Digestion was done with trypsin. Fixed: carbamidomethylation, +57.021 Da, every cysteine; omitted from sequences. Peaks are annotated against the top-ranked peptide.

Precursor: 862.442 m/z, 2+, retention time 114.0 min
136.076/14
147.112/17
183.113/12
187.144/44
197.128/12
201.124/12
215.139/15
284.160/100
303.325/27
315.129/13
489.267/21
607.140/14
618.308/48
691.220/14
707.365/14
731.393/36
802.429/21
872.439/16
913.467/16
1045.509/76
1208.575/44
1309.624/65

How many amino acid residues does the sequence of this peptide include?
Peptide length = 15 residues.

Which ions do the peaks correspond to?
136.076 Y immonium; 147.112 y1+; 183.113 b2-H2O+; 187.144 TL-CO internal; 197.128 TL-H2O internal; 201.124 b2+; 215.139 TL internal; 284.160 b3-H2O+; 315.129 DQA internal; 489.267 y4+; 618.308 y5+; 731.393 y6+; 802.429 y7+; 913.467 y8-NH3+; 1045.509 y9+; 1208.575 y10+; 1309.624 y11+

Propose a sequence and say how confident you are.
LSTLTYDQALEDNIK, confident